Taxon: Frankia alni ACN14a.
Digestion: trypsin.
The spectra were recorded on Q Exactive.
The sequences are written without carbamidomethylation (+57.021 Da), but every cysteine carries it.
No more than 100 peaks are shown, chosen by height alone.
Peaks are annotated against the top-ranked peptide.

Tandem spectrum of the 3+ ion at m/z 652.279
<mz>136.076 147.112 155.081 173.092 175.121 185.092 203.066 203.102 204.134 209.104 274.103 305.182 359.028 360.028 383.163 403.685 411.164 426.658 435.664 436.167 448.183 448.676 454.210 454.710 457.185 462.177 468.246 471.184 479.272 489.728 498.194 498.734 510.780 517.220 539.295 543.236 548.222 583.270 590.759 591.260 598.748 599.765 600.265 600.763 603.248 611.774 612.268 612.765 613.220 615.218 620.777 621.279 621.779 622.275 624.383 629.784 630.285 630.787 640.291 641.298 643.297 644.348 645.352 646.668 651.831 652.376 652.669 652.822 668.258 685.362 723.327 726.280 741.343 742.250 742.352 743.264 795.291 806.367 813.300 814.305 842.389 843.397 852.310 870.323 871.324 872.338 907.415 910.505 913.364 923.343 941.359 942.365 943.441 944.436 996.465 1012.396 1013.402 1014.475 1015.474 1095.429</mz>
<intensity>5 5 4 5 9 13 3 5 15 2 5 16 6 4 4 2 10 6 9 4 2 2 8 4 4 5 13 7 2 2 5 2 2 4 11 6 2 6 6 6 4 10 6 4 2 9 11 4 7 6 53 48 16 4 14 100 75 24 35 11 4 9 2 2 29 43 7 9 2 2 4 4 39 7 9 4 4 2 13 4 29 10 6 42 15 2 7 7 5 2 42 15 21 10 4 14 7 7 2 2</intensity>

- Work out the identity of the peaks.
  147.112 is y1, 204.134 is y2, 305.182 is y3, 468.246 is y4, 583.270 is y5, 640.291 is y6, 741.343 is y7, 842.389 is y8, 943.441 is y9, 1014.475 is y10, 203.066 is b2, 274.103 is b3, 411.164 is b4, 498.194 is b5, 613.220 is b6, 813.300 is b8, 870.323 is b9, 435.664 is b9^2, 941.359 is b10, 471.184 is b10^2, 1012.396 is b11, 723.327 is y7-H2O, 996.465 is y10-H2O, 498.734 is y10-H2O^2, 795.291 is b8-H2O, 852.310 is b9-H2O, 426.658 is b9-H2O^2, 923.343 is b10-H2O, 462.177 is b10-H2O^2, 1095.429 is b12-H2O, 548.222 is b12-H2O^2, 598.748 is b13-H2O^2, 913.364 is a10, 155.081 is int(AT-H2O), 173.092 is int(AT), 185.092 is int(TT-H2O), 203.102 is int(TT), 209.104 is int(AH), 136.076 is imm. Y, 436.167 is b9^2 13C, 641.298 is y6 13C, 742.352 is y7 13C, 814.305 is b8 13C, 843.397 is y8 13C, 871.324 is b9 13C, 942.365 is b10 13C, 944.436 is y9 13C, 1013.402 is b11 13C, 1015.474 is y10 13C

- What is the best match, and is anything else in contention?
  SDAHSDEAGAATTTGDYTGK (99%)

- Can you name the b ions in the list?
  b2, b3, b4, b5, b6, b8, b9, b10 and b11.

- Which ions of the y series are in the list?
  y1, y2, y3, y4, y5, y6, y7, y8, y9 and y10.